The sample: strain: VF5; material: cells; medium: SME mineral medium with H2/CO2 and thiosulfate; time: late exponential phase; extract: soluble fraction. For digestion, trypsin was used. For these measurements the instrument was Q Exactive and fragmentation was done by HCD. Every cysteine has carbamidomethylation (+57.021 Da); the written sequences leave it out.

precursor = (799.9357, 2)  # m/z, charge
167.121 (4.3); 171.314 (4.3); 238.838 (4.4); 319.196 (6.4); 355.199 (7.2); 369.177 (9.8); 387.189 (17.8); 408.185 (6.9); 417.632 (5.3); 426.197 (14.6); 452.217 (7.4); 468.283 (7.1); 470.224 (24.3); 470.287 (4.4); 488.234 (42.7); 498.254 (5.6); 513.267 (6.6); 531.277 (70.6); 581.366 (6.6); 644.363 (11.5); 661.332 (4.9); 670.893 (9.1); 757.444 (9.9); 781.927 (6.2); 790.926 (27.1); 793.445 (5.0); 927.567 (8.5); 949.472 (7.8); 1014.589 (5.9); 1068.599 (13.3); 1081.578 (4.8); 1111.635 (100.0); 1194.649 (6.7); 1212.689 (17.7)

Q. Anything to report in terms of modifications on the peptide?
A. Negative.

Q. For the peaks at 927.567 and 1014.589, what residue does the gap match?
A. The match is serine (S): gap 87.022, residue mass 87.032.

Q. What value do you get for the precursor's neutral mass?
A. 1597.857 Da, obtained as 2 × (m/z − 1.00728).

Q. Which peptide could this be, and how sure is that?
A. EEKTPSGIIIPDTAK, almost certain, 99%

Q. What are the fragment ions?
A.
y3	319.196
y5	531.277
y6	644.363
y7	757.444
y9	927.567
y10	1014.589
y11	1111.635
y12	1212.689
y13++	670.893
b3	387.189
b4	488.234
b10	1068.599
y5-H2O	513.267
b3-H2O	369.177
b4-H2O	470.224
precursor-H2O++	790.926
internal PSGI	355.199
internal PSGII	468.283
internal PSGIII	581.366

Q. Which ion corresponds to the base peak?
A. The peak at m/z 1111.635 comes from y11, that is, the last 11 residues (PSGIIIPDTAK), charge 1+.